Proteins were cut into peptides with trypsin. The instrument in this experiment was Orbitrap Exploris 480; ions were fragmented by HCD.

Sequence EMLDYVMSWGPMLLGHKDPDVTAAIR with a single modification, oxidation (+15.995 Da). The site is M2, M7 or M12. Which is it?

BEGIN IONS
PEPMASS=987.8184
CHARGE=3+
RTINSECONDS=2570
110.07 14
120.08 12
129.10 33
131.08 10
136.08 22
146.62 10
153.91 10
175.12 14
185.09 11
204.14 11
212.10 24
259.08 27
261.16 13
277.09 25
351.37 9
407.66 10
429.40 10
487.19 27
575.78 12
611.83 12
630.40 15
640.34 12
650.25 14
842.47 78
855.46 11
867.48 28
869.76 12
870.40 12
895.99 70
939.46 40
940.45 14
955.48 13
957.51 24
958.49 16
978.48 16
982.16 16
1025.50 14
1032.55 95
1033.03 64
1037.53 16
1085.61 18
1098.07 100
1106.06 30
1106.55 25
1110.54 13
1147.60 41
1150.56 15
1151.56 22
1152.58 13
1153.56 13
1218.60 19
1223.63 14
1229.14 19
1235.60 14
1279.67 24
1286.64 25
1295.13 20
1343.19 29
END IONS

The evidence from y20²⁺ at 1098.07, y21²⁺ at 1147.60 and y24²⁺ at 1343.19 fits M2 and not M7. y17²⁺ at 895.99, y19²⁺ at 1032.55 and y20²⁺ at 1098.07 can be matched with the modification on M2, but not with it on M12. Position of the modification: M2. Written out: EM(+15.99)LDYVMSWGPMLLGHKDPDVTAAIR.

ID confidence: confident
What each peak is: 110.07 (H immonium); 136.08 (Y immonium); 175.12 (y1); 259.08 (b2-H2O); 277.09 (b2); 487.19 (b4-H2O); 611.83 (y11²⁺); 630.40 (y6); 640.34 (y12²⁺); 650.25 (b5-H2O); 842.47 (y8); 867.48 (y16²⁺); 895.99 (y17²⁺); 957.51 (y9); 982.16 (p-NH3³⁺); 1032.55 (y19²⁺); 1085.61 (y10); 1098.07 (y20²⁺); 1147.60 (y21²⁺); 1229.14 (y22²⁺); 1279.67 (y12); 1286.64 (y23²⁺); 1343.19 (y24²⁺)